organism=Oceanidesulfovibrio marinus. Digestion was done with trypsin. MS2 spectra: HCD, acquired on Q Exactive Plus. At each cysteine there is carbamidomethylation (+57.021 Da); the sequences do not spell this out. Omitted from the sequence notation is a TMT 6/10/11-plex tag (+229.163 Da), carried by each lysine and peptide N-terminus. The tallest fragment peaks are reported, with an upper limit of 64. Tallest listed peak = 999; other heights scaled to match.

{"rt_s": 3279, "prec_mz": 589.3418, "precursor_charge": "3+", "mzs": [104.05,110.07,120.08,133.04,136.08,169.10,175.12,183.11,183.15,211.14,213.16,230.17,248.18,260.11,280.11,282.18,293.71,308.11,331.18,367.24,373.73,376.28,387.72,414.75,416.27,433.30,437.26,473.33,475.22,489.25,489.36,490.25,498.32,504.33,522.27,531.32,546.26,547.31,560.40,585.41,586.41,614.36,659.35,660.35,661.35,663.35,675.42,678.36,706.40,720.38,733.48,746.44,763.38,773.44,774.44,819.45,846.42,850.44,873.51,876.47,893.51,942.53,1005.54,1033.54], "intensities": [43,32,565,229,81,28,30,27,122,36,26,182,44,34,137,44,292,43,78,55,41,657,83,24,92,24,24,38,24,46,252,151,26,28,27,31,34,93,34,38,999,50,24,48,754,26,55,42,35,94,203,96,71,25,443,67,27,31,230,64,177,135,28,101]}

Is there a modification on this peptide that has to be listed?
No, nothing to report.

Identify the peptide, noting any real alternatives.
{"SVMNIVCFPIK": "firm, 99%"}

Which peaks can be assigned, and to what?
  376.28 y1
  489.36 y2
  586.41 y3
  293.71 y3^2
  733.48 y4
  367.24 y4^2
  893.51 y5
  416.27 b2
  547.31 b3
  661.35 b4
  774.44 b5
  873.51 b6
  1033.54 b7
  746.44 a5
  1005.54 a7
  183.15 int PI-CO
  211.14 int PI
  213.16 int IV
  260.11 int VC
  280.11 int CF-CO
  308.11 int CF
  104.05 Imm-M
  120.08 Imm-F
  133.04 Imm-C(cam)
  230.17 intact tag

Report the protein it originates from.
Selenide, water dikinase (selD, A0A6P1ZGE6), residues 101 to 111.